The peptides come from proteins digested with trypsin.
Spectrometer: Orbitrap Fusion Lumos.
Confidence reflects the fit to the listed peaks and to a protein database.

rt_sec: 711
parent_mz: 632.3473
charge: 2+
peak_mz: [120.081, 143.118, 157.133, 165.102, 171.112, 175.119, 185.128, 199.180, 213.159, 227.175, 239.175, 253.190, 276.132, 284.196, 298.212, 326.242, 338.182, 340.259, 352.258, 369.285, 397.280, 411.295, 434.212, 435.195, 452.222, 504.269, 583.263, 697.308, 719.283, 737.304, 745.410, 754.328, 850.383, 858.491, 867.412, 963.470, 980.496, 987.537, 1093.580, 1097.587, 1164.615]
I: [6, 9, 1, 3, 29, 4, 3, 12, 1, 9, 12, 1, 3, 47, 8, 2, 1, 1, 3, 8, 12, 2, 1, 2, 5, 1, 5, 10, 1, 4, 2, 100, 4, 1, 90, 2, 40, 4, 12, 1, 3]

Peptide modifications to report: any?
No modification to report.

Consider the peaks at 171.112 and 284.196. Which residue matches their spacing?
Subtraction gives 113.084, which matches the residue mass of leucine or isoleucine (L/I) (113.084).

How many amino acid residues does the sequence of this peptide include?
Residue count: 11.

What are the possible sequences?
VALLIGNMNYR
How sure: secure, 99%

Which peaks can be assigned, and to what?
754.328,y6
867.412,y7
284.196,b3
980.496,y8
171.112,b2
1093.580,y9
199.180,internal LL-CO
397.280,b4
697.308,y5
227.175,internal LL
143.118,a2
369.285,a4
298.212,internal ALL
583.263,y4
452.222,y3
175.119,y1
850.383,y7-NH3
737.304,y6-NH3
185.128,internal AL
1164.615,y10
963.470,y8-NH3
435.195,y3-NH3
411.295,internal ALLI
338.182,y2
157.133,internal AL-CO
340.259,internal LLI
434.212,y7²⁺